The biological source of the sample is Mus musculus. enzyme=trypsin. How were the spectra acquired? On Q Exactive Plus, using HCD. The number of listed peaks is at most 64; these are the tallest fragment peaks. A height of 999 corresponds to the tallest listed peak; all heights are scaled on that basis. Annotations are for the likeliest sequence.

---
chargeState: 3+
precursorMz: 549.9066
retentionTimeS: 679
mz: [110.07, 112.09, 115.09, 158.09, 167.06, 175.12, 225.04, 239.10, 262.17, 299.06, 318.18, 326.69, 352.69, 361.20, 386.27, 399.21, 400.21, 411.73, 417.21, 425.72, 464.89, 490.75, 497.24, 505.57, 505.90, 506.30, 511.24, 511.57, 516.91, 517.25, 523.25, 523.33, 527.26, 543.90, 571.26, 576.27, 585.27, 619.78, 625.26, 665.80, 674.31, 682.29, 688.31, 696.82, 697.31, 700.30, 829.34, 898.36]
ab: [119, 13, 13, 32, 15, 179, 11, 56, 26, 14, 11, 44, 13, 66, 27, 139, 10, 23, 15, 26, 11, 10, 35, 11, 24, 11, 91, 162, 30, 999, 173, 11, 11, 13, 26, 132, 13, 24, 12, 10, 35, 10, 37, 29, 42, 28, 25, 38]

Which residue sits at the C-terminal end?
R (arginine).

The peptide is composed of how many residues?
A total of 11 residues.

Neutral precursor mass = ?
It is 1646.698 Da, since (m/z − 1.00728) × 3 gives that value.

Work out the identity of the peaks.
175.12 y1 +R
399.21 y3 +SH
571.26 y5 +GD
700.30 y6 +E
829.34 y7 +E
386.27 b1 +[TMT6plex]-R
523.33 b2 +H
262.17 b2^2+
326.69 b3^2+ +E
625.26 b8^2+
158.09 y1-NH3
682.29 y6-H2O
898.36 y8-H3PO4
506.30 b2-NH3
318.18 b3-NH3^2+
361.20 b4-H3PO4^2+
425.72 b5-H3PO4^2+
576.27 b8-H3PO4^2+
619.78 b9-H3PO4^2+
688.31 b10-H3PO4^2+
517.25 prec-H3PO4^3+
543.90 prec-H2O^3+
110.07 immonium H
112.09 immonium R-NH3

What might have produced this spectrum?
[TMT6plex]-RHES[Phospho]EEGDSHR
Match confidence: 0.99
Other contenders: -

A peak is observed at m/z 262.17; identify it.
The peak at m/z 262.17 belongs to b2^2+, i.e. the first 2 residues (RH), charge 2+.

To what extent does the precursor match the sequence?
Calculation gives m/z 549.9073, hence an error of -1.3 ppm.